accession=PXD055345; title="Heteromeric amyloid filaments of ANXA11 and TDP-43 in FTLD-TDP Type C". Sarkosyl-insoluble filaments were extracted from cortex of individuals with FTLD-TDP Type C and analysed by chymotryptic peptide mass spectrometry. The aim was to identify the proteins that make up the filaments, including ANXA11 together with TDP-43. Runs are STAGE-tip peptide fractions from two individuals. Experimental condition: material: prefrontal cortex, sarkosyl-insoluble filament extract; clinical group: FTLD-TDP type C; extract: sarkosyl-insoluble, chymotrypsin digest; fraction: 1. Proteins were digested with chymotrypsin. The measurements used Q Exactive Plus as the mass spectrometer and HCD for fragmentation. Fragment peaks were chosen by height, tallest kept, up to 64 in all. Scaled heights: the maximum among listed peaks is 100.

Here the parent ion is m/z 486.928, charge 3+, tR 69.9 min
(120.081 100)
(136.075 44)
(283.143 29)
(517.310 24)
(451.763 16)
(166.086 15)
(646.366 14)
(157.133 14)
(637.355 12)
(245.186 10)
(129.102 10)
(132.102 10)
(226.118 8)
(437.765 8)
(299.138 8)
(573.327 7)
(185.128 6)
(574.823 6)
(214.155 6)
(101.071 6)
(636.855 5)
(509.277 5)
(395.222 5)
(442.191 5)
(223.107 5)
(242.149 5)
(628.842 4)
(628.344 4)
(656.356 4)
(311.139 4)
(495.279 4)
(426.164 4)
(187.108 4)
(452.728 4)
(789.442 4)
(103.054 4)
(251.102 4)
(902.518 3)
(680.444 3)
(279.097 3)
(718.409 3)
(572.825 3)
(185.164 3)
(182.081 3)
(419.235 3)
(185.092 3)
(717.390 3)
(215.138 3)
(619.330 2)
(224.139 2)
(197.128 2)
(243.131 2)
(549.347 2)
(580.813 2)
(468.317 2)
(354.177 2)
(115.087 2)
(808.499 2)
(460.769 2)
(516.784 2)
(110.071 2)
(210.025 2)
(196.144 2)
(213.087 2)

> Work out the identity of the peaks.
y(1) 132.102, y(2) 245.186, y(6) 680.444, y(7) 808.499, y(9) 2+ 517.310, y(10) 2+ 574.823, y(11) 2+ 656.356, b(2) 311.139, b(3) 426.164, a(2) 283.143, AL-CO internal 157.133, DP-CO internal 185.092, AL internal 185.128, DP internal 213.087, PQ internal 226.118, YD-CO internal 251.102, YD internal 279.097, PQQ internal 354.177, PQQHK internal 619.330, imm(Q) 101.071, imm(H) 110.071, imm(F) 120.081, imm(Y) 136.075

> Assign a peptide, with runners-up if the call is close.
FYDPQQHKVALL
How sure: almost certain, 99%

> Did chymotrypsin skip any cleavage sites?
Cleavage did not occur after F1, Y2 and L11; the total is 3.

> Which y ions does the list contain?
y1, y2, y6, y7, y9, y10 and y11.